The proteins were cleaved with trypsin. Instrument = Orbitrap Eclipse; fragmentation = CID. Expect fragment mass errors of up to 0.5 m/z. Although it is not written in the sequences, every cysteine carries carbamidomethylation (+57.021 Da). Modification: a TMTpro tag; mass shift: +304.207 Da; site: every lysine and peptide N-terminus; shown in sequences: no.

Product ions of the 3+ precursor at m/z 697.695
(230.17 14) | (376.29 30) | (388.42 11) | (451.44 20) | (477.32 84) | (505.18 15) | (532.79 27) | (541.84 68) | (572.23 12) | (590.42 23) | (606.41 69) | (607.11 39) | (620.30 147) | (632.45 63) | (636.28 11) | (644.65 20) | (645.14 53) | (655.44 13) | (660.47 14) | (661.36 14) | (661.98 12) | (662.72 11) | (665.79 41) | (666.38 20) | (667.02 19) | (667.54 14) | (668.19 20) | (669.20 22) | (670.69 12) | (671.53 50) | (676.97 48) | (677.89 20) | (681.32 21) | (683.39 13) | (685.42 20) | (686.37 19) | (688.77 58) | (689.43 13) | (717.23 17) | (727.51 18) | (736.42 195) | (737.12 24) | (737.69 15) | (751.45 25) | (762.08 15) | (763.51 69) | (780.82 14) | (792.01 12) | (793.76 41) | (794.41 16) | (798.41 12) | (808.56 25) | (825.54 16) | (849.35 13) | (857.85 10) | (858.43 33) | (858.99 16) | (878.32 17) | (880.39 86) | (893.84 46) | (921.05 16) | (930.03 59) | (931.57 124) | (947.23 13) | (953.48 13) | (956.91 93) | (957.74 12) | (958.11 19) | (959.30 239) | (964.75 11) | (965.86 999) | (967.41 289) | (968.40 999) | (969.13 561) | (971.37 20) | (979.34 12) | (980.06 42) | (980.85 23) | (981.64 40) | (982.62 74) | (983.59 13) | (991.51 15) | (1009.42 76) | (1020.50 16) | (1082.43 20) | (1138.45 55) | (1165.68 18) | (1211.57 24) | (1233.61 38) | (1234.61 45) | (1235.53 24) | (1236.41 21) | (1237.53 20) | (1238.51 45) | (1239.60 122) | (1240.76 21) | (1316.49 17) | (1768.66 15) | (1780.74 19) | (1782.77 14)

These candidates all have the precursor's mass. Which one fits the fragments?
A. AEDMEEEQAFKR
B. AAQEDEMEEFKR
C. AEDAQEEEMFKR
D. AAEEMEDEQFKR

Select A (AEDMEEEQAFKR). Number of matched b and y ions: 20 for A, 5 for B, 9 for C and 5 for D.

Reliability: near certain
Matched peaks:
376.29,b1
477.32,a2 or y5^2+
532.79,y6-18^2+
541.84,y6^2+
590.42,y2-17
606.41,y7^2+
620.30,b3
669.20,b9^2+
736.42,y9^2+ or y3-18
751.45,b4
793.76,y10^2+
808.56,y4-17
858.43,y11^2+
880.39,b5
959.30,b11^2+
1009.42,b6
1082.43,y6
1138.45,b7
1211.57,y7